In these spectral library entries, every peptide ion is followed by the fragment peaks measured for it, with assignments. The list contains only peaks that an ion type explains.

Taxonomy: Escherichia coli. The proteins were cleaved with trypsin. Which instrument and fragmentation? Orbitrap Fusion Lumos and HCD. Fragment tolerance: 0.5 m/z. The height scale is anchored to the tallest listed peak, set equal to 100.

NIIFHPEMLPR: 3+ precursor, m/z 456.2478
110.19 = 23 = Imm-H
120.11 = 15 = Imm-F
175.17 = 27 = y1+
200.18 = 62 = a2+
228.19 = 16 = b2+
255.18 = 16 = y2-NH3+
272.23 = 69 = y2+
343.20 = 8 = y8+++
371.80 = 16 = y6++
385.28 = 8 = y3+
440.38 = 28 = y7++
516.35 = 22 = y4+
517.30 = 8 = y4+ 13C
645.38 = 16 = y5+
742.42 = 100 = y6+
743.42 = 46 = y6+ 13C
879.49 = 7 = y7+
Estimated confidence: 99%

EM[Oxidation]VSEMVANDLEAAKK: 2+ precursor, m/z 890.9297
129.15 = 97 = y1-H2O+
258.18 = 29 = y2-NH3+
259.16 = 100 = b2-H2O+
275.13 = 79 = y2+
277.14 = 79 = b2+
346.25 = 35 = y3+
348.22 = 46 = a3+
358.09 = 46 = b3-H2O+
417.30 = 47 = y4+
445.22 = 32 = b4-H2O+
463.26 = 37 = b4+
546.40 = 39 = y5+
564.27 = 40 = a5+
574.27 = 33 = b5-H2O+
659.44 = 45 = y6+
959.55 = 71 = y9+
960.61 = 33 = y9+ 13C
1058.64 = 45 = y10+
1189.71 = 34 = y11+
Estimated confidence: 99%

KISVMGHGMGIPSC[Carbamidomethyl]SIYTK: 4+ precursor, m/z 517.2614
129.12 = 78 = y1-H2O+
136.04 = 41 = Imm-Y
147.13 = 23 = y1+
248.21 = 32 = y2+
377.44 = 18 = b7++
411.28 = 45 = y3+
412.31 = 18 = y3+ 13C
471.41 = 14 = b9++
478.44 = 20 = y8++ or y13-H2O+++
499.93 = 100 = b10++
524.27 = 18 = y4+
556.45 = 51 = b11++
611.44 = 39 = y5+
771.45 = 20 = y6+
793.41 = 16 = b8-NH3+
858.42 = 18 = y7+
Estimated confidence: 99%

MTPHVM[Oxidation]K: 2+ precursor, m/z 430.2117
129.07 = 100 = y1-H2O+
147.20 = 43 = y1+
205.11 = 74 = a2+
215.11 = 13 = b2-H2O+
233.25 = 32 = b2+
294.26 = 38 = y2+
302.13 = 29 = a3+
314.26 = 71 = y5++
393.26 = 48 = y3+
530.28 = 50 = y4+
627.36 = 58 = y5+
628.37 = 18 = y5+ 13C
Estimated confidence: 99%

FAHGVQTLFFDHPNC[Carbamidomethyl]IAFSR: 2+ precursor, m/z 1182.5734
110.28 = 33 = Imm-H
175.09 = 35 = y1+
244.18 = 17 = y2-H2O+
338.13 = 22 = b3-H2O+
356.18 = 45 = b3+
357.22 = 16 = b3+ 13C
409.37 = 16 = y3+
413.22 = 54 = b4+
480.26 = 20 = y4+
484.23 = 30 = a5+
512.21 = 32 = b5+
723.31 = 19 = b7-H2O+
964.55 = 57 = y8+
965.53 = 31 = y8+ 13C
1084.52 = 15 = y9-NH3+
1101.58 = 100 = y9+
1102.60 = 54 = y9+ 13C
1363.69 = 20 = y11+
Estimated confidence: 99%

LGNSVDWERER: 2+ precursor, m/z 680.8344
157.12 = 9 = y1-H2O+
159.18 = 14 = Imm-W
171.05 = 10 = b2+
175.17 = 49 = y1+
257.20 = 11 = a3+
285.16 = 14 = b3+
304.22 = 18 = y2+
344.19 = 8 = a4+
354.22 = 12 = b4-H2O+
372.24 = 13 = b4+
388.36 = 100 = y5++
443.24 = 15 = y3-NH3+
460.29 = 16 = y3+
538.92 = 12 = y8++
595.97 = 15 = y9++
624.39 = 27 = y10++
672.11 = 52 = precursor-H2O++
775.44 = 23 = y5+
776.44 = 8 = y5+ 13C
873.43 = 32 = y6-NH3+ or a8+
1186.72 = 9 = b10+
Estimated confidence: 99%